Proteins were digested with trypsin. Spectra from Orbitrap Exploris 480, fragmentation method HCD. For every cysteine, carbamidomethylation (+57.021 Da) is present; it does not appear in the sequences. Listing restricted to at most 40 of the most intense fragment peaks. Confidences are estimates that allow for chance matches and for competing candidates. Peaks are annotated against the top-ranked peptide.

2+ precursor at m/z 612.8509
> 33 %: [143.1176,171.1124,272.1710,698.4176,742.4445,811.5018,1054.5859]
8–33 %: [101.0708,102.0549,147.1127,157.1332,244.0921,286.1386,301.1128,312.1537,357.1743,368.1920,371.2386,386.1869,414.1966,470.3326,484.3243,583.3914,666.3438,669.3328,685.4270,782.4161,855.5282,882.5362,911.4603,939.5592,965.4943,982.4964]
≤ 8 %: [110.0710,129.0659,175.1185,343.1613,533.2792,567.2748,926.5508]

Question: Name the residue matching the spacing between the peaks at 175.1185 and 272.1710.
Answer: Gap 97.0525: proline (P), residue mass 97.0528.

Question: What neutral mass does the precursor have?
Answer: The neutral mass is 1223.687 Da, from (m/z − 1.00728) × 2.

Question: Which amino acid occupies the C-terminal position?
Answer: That is arginine (R).

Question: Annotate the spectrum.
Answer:
175.12: y1+
272.17: y2+
371.24: y3+
484.32: y4+
583.39: y5+
698.42: y6+
811.50: y7+
882.54: y8+
939.56: y9+
1054.59: y10+
171.11: b2+
286.14: b3+
343.16: b4+
414.20: b5+
143.12: a2+
101.07: internal GA-CO
129.07: internal GA
244.09: internal DGA
357.17: internal LDGA

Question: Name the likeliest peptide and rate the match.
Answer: GLDGAIDVIVPR (confidence 0.99)
Probable second peptide in the scan: TFHPSVLEAIGNTPLIK, 3+, precursor 613.01. Ions: y1+ 147.11, y4+ 470.33, b6+ 669.33, y6+ 685.43, y7+ 742.44, b7+ 782.42, y8+ 855.53, b8+ 911.46, b9+ 982.50